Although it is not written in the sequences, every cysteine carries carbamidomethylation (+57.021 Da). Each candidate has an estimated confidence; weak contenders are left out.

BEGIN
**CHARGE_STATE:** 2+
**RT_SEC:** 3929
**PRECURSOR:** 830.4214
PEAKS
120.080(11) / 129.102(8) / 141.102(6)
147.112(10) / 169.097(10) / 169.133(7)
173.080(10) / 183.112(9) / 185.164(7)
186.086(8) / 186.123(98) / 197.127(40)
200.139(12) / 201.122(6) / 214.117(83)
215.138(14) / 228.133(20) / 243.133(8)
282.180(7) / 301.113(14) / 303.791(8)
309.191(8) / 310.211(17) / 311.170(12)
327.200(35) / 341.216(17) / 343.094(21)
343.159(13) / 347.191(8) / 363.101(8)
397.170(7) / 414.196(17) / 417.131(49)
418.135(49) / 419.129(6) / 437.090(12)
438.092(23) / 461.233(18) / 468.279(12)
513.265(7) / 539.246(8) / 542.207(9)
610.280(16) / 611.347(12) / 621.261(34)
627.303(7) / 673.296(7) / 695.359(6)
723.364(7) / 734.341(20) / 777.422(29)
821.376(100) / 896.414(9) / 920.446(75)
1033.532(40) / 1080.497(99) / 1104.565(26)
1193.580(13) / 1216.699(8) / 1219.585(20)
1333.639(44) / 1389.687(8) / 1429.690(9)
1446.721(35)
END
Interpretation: NVLNDALVSICNAEK
Match probability: 99%
Also possible: none found
Mods: only the fixed ones; Molecular formula: C69H118N20O25S; Calculated monoisotopic mass: 1658.8298 Da; Matched intensity: 59%; Bonds covered: 12 of 14; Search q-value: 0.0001; Protein: 40S ribosomal protein S15a-like (LOC116303416, A0A6P8IRB2); Protein positions: 5-19; Measured neutral mass: 1658.828 Da; Residues the ladder does not order: N1-V2, A13-E14
Interpreted peaks:
y1-H2O: 129.102
y1: 147.112
SI-H2O internal: 183.112
NA internal: 186.086
a2: 186.123
LN-CO internal: 200.139
SI internal: 201.122
b2: 214.117
LN internal: 228.133
NDA internal: 301.113
b3-H2O: 309.191
b3: 327.200
LND internal: 343.159
y3: 347.191
LNDA internal: 414.196
y4: 461.233
b5-NH3: 539.246
b6-NH3: 610.280
y5: 621.261
b6: 627.303
b7-NH3: 723.364
y6: 734.341
y7: 821.376
y8: 920.446
y9: 1033.532
y10: 1104.565
y11: 1219.585
y12: 1333.639
y13-NH3: 1429.690
y13: 1446.721

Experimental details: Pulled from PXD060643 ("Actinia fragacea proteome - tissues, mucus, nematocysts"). Organism: Actinia fragacea. Conditions of this sample: extract: SDT buffer protein extract, trypsin digest. Enzyme: trypsin. MS/MS on Q Exactive HF, fragmentation by HCD.